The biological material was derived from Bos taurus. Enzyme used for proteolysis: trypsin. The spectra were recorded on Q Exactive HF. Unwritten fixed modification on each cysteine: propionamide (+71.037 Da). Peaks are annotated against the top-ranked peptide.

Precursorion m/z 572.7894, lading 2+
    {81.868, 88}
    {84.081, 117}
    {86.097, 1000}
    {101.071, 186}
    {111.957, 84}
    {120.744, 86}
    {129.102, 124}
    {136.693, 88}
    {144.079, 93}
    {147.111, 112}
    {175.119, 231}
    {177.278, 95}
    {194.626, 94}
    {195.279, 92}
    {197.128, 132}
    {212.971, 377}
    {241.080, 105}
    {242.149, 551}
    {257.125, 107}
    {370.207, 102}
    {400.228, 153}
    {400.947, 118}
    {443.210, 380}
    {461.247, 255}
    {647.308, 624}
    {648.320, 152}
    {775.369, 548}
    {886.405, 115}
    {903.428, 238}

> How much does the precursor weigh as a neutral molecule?
1143.564 Da, which is the difference m/z − 1.00728 multiplied by 2.

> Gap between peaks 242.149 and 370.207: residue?
The spacing comes out at 128.058. That corresponds to glutamine (Q), residue mass 128.059.

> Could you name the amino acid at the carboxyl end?
Arginine, symbol R.

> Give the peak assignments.
y1 175.119, y4 461.247, y6 647.308, y7 775.369, y8 903.428, b3 242.149, b4 370.207, y8-17 886.405, y8-18^2 443.210, a2 101.071, int(QQ) 257.125, immonium L/I 86.097

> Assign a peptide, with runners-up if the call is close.
1. GALQQGEASQR, almost certain, 99%

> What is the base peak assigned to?
The peak at m/z 86.097 comes from immonium L/I, that is, the immonium ion of leucine or isoleucine.

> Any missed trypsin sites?
None were missed.

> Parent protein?
Pre-B-cell leukemia transcription factor-interacting protein 1 (PBXIP1, A6QLY7), residues 318 to 328.

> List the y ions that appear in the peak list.
y1, y4, y6, y7 and y8.